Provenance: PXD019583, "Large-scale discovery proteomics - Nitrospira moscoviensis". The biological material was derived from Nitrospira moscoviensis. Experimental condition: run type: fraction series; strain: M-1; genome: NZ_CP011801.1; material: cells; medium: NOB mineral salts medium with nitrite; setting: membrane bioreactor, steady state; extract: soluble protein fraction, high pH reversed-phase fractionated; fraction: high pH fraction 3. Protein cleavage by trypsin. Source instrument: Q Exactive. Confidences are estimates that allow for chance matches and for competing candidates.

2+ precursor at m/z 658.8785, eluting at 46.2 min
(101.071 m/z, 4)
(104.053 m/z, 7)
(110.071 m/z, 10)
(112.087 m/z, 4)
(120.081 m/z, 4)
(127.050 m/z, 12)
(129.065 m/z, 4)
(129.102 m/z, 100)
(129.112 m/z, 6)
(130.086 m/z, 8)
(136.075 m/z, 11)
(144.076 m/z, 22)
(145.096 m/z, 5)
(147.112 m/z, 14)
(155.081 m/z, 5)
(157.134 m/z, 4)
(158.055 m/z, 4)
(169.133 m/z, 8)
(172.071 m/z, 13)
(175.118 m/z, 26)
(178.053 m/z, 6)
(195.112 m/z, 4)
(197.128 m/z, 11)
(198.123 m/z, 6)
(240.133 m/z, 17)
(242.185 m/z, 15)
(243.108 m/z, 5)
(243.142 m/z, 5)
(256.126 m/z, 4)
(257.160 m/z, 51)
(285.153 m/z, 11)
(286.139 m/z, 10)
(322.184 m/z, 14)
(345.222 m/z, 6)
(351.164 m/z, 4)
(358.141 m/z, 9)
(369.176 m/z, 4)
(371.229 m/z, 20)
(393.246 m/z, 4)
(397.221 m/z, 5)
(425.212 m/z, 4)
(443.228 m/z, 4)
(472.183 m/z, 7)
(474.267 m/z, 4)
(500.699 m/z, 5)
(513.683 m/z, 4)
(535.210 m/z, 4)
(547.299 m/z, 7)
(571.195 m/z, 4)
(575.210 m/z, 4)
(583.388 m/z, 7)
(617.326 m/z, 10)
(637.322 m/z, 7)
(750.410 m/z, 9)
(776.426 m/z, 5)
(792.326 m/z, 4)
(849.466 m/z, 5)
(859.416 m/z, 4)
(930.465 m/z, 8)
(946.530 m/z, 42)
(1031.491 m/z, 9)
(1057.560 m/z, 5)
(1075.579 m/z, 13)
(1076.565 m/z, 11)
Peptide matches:
1. IKEPVIYEIGR: 0.99
Elemental formula: C61H101N15O17 | Monoisotopic mass: 1315.7500 Da | Precursor mass error: -5.7 ppm | Share of listed intensity explained: 26% | Cleavages seen: 8 of 10 | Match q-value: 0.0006 | Source protein: NIL domain-containing protein (NITMOv2_2401, A0A0K2GCX8) | Order not shown by the fragments: I1-K2, I9-G10
Ions assigned:
(101.071 m/z, 4) unassigned
(104.053 m/z, 7) unassigned
(110.071 m/z, 10) unassigned
(112.087 m/z, 4) imm. R-NH3
(120.081 m/z, 4) unassigned
(127.050 m/z, 12) unassigned
(129.065 m/z, 4) unassigned
(129.102 m/z, 100) unassigned
(129.112 m/z, 6) imm. R
(130.086 m/z, 8) unassigned
(136.075 m/z, 11) imm. Y
(144.076 m/z, 22) unassigned
(145.096 m/z, 5) unassigned
(147.112 m/z, 14) unassigned
(155.081 m/z, 5) unassigned
(157.134 m/z, 4) unassigned
(158.055 m/z, 4) unassigned
(169.133 m/z, 8) unassigned
(172.071 m/z, 13) unassigned
(175.118 m/z, 26) y1
(178.053 m/z, 6) unassigned
(195.112 m/z, 4) unassigned
(197.128 m/z, 11) unassigned
(198.123 m/z, 6) unassigned
(240.133 m/z, 17) unassigned
(242.185 m/z, 15) b2
(243.108 m/z, 5) unassigned
(243.142 m/z, 5) unassigned
(256.126 m/z, 4) unassigned
(257.160 m/z, 51) unassigned
(285.153 m/z, 11) unassigned
(286.139 m/z, 10) unassigned
(322.184 m/z, 14) unassigned
(345.222 m/z, 6) y3
(351.164 m/z, 4) unassigned
(358.141 m/z, 9) unassigned
(369.176 m/z, 4) unassigned
(371.229 m/z, 20) b3
(393.246 m/z, 4) unassigned
(397.221 m/z, 5) unassigned
(425.212 m/z, 4) unassigned
(443.228 m/z, 4) unassigned
(472.183 m/z, 7) unassigned
(474.267 m/z, 4) y4
(500.699 m/z, 5) unassigned
(513.683 m/z, 4) unassigned
(535.210 m/z, 4) unassigned
(547.299 m/z, 7) unassigned
(571.195 m/z, 4) unassigned
(575.210 m/z, 4) unassigned
(583.388 m/z, 7) unassigned
(617.326 m/z, 10) unassigned
(637.322 m/z, 7) y5
(750.410 m/z, 9) y6
(776.426 m/z, 5) unassigned
(792.326 m/z, 4) unassigned
(849.466 m/z, 5) y7
(859.416 m/z, 4) unassigned
(930.465 m/z, 8) unassigned
(946.530 m/z, 42) y8
(1031.491 m/z, 9) unassigned
(1057.560 m/z, 5) y9-H2O
(1075.579 m/z, 13) y9
(1076.565 m/z, 11) unassigned